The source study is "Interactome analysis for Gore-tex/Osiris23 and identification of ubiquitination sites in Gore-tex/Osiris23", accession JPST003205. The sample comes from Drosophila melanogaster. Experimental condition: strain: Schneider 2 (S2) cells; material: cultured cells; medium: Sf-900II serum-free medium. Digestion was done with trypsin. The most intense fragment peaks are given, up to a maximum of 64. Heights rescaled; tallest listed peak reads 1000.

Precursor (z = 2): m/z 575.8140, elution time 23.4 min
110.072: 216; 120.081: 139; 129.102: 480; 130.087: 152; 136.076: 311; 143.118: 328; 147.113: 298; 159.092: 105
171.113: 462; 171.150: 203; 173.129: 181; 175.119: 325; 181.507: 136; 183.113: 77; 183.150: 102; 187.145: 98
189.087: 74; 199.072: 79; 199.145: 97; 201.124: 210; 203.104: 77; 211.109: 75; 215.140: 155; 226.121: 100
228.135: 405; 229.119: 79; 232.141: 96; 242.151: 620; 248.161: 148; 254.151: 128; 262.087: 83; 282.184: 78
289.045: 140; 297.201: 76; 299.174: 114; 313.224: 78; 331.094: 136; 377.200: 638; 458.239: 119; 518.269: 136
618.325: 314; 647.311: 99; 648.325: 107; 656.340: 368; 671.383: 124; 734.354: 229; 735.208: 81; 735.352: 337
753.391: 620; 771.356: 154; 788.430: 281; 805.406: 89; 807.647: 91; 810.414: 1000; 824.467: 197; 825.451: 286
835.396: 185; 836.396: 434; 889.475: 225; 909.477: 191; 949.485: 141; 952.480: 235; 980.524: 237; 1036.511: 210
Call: AVAVGPPTPEGR
Probability: 99%
Next best: -
Modified residues: none
Error: -0.7 ppm
Intensity explained: 40%
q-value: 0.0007
From protein: Phospholipase A2 activating protein homolog (Plap, Q9GUB1)
Residues: 23-34
Organism: Drosophila melanogaster
Measured neutral mass: 1149.613 Da
Order not fixed by the main ion series: A1-V2, P7-T8, P9-E10
Peaks accounted for: y1 = 175.119, y2 = 232.141, y4 = 458.239, y6 = 656.340, y7 = 753.391, y7^2 = 377.200, y8 = 810.414, y9 = 909.477, y10 = 980.524, b2 = 171.113, b3 = 242.151, a2 = 143.118, AVG internal = 228.135, VGP internal = 254.151